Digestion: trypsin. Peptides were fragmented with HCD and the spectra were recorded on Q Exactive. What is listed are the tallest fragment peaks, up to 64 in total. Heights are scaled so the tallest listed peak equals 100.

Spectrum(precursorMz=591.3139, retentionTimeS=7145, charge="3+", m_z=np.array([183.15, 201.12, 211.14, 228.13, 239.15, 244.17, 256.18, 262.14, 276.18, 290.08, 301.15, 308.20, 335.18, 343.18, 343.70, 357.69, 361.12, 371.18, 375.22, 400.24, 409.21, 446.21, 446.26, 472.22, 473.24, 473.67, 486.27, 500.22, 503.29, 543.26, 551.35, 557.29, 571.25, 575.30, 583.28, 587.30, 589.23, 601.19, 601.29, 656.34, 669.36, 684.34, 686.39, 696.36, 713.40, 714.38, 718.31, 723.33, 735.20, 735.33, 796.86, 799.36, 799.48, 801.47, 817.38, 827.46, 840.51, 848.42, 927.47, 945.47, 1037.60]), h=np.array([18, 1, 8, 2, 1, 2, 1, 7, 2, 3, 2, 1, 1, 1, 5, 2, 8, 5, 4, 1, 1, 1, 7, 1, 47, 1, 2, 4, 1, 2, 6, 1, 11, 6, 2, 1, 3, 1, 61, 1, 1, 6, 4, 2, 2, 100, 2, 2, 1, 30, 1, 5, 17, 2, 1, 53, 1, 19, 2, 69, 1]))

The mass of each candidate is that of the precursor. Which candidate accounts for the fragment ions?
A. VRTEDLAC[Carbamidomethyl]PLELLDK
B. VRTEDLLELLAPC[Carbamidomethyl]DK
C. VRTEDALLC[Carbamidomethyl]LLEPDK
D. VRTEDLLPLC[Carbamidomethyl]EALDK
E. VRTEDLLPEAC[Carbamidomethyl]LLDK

D
Ion matches (b and y): 8 for A, 10 for B, 5 for C, 16 for D and 12 for E.

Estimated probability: 99%
Explained peaks: 262.14: y2; 375.22: y3; 446.26: y4; 575.30: y5; 735.33: y6; 848.42: y7; 945.47: y8; 473.24: y8^2+; 256.18: b2; 486.27: b4; 601.29: b5; 301.15: b5^2+; 714.38: b6; 357.69: b6^2+; 827.46: b7; 1037.60: b9; 557.29: y5-H2O; 718.31: y6-NH3; 927.47: y8-H2O; 239.15: b2-NH3; 583.28: b5-H2O; 696.36: b6-H2O; 183.15: int. LP-CO; 211.14: int. LP; 290.08: int. C[Carbamidomethyl]E; 361.12: int. C[Carbamidomethyl]EA; 371.18: int. PLC[Carbamidomethyl]; 500.22: int. PLC[Carbamidomethyl]E; 571.25: int. PLC[Carbamidomethyl]EA; 684.34: int. PLC[Carbamidomethyl]EAL